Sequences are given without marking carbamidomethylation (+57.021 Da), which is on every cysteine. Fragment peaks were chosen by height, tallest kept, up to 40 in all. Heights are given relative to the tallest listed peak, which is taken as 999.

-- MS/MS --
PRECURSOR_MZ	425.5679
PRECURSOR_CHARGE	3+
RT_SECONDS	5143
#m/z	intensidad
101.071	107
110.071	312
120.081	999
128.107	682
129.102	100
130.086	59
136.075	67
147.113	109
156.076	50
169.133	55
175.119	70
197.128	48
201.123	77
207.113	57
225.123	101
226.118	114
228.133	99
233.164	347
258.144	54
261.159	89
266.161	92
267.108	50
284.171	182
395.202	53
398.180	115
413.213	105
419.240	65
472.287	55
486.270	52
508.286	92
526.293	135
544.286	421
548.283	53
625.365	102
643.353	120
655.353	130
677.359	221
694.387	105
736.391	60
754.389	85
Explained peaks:
  101.07 imm Q
  110.07 imm H
  120.08 imm F
  129.10 y1-H2O
  130.09 y1-NH3
  136.08 imm Y
  147.11 y1
  228.13 int(VQ)
  233.16 a2
  258.14 int(LGS)
  261.16 b2
  266.16 y2-H2O
  284.17 y2
  398.18 int(PYH)
  486.27 b5-H2O
  544.29 y4
  643.35 y5
  754.39 y6-NH3
First choice: FLGSVQVPYHK
Estimated probability: 0.99
Modifications: none; Error: -0.0 ppm; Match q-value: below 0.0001; Taxon: Mus musculus; Measured neutral mass: 1273.682 Da
Probable second peptide in the scan: VPFIYGR/2 at m/z 426.24, with y1 175.12, b2 197.13, y3 395.20, y4 508.29, y5 655.35, b6 677.36

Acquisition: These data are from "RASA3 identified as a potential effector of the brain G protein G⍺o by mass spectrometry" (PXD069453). This sample is of Mus musculus origin. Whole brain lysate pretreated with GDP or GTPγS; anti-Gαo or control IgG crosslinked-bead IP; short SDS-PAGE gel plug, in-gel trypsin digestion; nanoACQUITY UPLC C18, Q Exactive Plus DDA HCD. The digesting enzyme was trypsin. For these measurements the instrument was Q Exactive Plus.